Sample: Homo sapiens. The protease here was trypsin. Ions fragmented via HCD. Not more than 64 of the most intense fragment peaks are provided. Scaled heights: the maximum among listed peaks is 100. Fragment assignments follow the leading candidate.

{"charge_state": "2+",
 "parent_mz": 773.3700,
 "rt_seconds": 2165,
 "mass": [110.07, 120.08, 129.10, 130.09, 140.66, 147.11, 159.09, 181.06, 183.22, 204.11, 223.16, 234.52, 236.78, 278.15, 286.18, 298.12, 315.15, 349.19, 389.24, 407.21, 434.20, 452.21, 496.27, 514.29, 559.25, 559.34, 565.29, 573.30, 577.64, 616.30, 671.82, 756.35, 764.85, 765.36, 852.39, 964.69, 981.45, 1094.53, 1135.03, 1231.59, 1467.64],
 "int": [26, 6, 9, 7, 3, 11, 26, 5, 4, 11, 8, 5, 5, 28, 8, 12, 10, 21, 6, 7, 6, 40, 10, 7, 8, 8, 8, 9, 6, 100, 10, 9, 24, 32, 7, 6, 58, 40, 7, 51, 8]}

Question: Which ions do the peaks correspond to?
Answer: 147.11 = y(1) +K, 278.15 = y(2) +M, 349.19 = y(3) +A, 981.45 = y(8), 1094.53 = y(9) +L, 1231.59 = y(10) +H, 616.30 = y(10)^2+, 315.15 = b(2) +WQ, 452.21 = b(3) +H, 565.29 = b(4) +L, 129.10 = y(1)-18, 130.09 = y(1)-17, 671.82 = y(11)-17^2+, 298.12 = b(2)-17, 764.85 = precursor-17^2+, 110.07 = immonium H, 120.08 = immonium F, 159.09 = immonium W, 765.36 = precursor-17^2+ M+1

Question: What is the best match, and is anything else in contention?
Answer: WQHLEQNNFAMK (confident)

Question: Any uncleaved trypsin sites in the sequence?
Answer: None present.

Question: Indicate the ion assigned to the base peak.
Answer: The m/z 616.30 peak is y(10)^2+, meaning the last 10 residues (HLEQNNFAMK), charge 2+.

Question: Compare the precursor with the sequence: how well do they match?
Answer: Since the calculated m/z is 773.3670, the error works out to +3.9 ppm.

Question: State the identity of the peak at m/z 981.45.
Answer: m/z 981.45 is identified as y(8), representing the last 8 residues (EQNNFAMK), charge 1+.